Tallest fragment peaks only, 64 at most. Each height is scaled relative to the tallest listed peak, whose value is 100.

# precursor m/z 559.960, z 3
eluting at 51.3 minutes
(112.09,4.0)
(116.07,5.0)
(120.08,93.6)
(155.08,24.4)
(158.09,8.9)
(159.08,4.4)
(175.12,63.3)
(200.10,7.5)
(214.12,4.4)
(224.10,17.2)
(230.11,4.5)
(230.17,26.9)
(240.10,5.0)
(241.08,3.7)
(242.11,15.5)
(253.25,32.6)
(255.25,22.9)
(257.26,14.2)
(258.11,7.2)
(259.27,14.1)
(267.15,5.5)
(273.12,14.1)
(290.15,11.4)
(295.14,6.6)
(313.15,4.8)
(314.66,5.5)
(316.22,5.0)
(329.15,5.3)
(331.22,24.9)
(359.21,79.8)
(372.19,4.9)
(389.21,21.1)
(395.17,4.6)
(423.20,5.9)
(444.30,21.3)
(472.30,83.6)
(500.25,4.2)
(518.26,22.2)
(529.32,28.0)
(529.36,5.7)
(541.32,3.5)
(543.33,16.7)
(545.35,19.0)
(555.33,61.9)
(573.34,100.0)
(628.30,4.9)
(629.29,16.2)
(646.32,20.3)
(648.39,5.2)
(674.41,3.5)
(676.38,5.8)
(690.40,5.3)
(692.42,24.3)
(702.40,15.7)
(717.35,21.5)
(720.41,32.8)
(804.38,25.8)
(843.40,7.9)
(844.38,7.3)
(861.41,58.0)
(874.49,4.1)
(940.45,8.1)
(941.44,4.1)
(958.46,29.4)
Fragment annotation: -
Rank 1: no confident match
Precursor neutral mass: 1676.858 Da

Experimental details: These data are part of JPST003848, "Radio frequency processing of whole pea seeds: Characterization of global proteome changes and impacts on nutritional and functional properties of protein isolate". Derived from Lathyrus oleraceus subsp. oleraceus. Experimental condition: material: seed protein isolate. Protease: trypsin. Mass spectrometer: Q Exactive.